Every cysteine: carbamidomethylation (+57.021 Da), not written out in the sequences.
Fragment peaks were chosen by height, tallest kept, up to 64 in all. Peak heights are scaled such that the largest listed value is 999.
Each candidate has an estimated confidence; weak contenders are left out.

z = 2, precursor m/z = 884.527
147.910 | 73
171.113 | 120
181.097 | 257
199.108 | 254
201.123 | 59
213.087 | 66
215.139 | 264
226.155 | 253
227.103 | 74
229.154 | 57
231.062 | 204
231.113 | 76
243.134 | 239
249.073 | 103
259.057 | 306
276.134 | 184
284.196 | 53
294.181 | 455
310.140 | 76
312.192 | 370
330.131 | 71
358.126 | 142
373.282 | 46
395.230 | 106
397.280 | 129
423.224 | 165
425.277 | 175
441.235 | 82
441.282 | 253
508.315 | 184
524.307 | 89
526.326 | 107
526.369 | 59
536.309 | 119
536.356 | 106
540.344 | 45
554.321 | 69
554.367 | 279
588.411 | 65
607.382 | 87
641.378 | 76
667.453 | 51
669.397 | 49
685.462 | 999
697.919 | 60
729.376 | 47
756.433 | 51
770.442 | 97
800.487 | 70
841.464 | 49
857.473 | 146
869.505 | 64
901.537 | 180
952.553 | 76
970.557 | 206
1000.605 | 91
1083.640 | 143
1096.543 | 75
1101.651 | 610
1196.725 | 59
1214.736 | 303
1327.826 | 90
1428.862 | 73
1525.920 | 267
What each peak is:
int. PT-CO: 171.113
int. PT-H2O: 181.097
int. PT: 199.108
int. TV: 201.123
int. DP: 213.087
a2: 215.139
int. PK: 226.155
int. EP: 227.103
b2: 243.134
a3: 312.192
y3: 373.282
b4-H2O: 423.224
int. PTLI: 425.277
b4: 441.235
int. PKSK: 441.282
a5: 526.326
b5-H2O: 536.309
b5: 554.321
int. PKSKL: 554.367
y5: 588.411
y6-H2O: 667.453
y6: 685.462
y7: 800.487
y8: 901.537
y9: 1000.605
y10-H2O: 1083.640
y10: 1101.651
y11-H2O: 1196.725
y11: 1214.736
y12: 1327.826
y13: 1428.862
y14: 1525.920
Ranked matches:
* IEPTLITVTDPKSKLL (prob. 0.99)
Intensity explained: 63%
Backbone bonds with an ion: 11 of 15
Taxon: Caenorhabditis elegans
Neutral mass: 1767.039 Da
Residues the ladder does not order: I1-E2, K12-S13, K14-L16

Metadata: The origin of the sample is Caenorhabditis elegans. Recorded for this sample: strain: syp-4::ha(ie29); gfp::cosa-1(meIs8); genotype: HA-tagged SYP-4, GFP-tagged COSA-1; material: meiotic nuclei from germline; time: young adult (48 hours after L1); medium: peptone-enriched nematode growth medium with E. coli OP50; treatment: bait: anti-HA antibody (SYP-4::HA); extract: anti-HA immunoprecipitation, in-gel digestion. The digesting enzyme was chymotrypsin.